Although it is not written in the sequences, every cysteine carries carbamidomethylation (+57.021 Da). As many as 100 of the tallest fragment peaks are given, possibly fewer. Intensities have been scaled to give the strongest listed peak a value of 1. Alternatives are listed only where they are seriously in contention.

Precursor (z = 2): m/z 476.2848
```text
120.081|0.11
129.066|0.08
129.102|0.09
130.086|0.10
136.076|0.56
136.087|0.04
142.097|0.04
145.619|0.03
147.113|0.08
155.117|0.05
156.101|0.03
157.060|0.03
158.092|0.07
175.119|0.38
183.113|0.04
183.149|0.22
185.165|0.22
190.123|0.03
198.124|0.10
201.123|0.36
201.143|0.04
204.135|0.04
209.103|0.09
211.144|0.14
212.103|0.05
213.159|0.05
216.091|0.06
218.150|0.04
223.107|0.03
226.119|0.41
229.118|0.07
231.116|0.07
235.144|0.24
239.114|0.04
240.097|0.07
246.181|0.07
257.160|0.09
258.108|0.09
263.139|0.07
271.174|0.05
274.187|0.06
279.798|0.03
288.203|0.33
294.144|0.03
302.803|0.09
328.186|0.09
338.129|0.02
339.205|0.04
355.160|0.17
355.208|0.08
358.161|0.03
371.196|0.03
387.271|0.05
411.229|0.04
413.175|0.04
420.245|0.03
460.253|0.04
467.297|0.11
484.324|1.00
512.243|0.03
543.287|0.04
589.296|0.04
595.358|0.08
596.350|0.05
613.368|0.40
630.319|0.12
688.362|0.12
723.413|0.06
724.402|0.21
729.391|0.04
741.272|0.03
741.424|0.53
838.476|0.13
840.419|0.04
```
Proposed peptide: LPQEPIVR
Conf.: secure, 99%
Molecular formula: C43H74N12O12
Cleavages seen: 7 of 7
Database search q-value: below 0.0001
Organism: Proteus mirabilis
Stretches of unproven order: none
Assigned peaks: 158.09 y1-NH3; 175.12 y1; 183.15 a2; 198.12 int(PQ-CO); 211.14 b2; 226.12 int(PQ); 240.10 int(QE-H2O); 257.16 y2-NH3; 258.11 int(QE); 274.19 y2; 339.21 b3; 355.16 int(PQE); 387.27 y3; 411.23 y7-NH3²⁺; 467.30 y4-NH3; 484.32 y4; 595.36 y5-H2O; 613.37 y5; 723.41 y6-H2O; 724.40 y6-NH3; 741.42 y6; 838.48 y7
Probably co-isolated: LVDIEQVSSTHAK (3+), giving 147.11 y1; 213.16 b2; 218.15 y2; 328.19 b3; 355.21 y3; 543.29 y5; 630.32 y6; 729.39 y7

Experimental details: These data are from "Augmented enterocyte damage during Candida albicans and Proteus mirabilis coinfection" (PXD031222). Species in the dataset: Candida albicans and Proteus mirabilis HI4320. The protease here was trypsin. What were the spectra measured on? Q Exactive HF.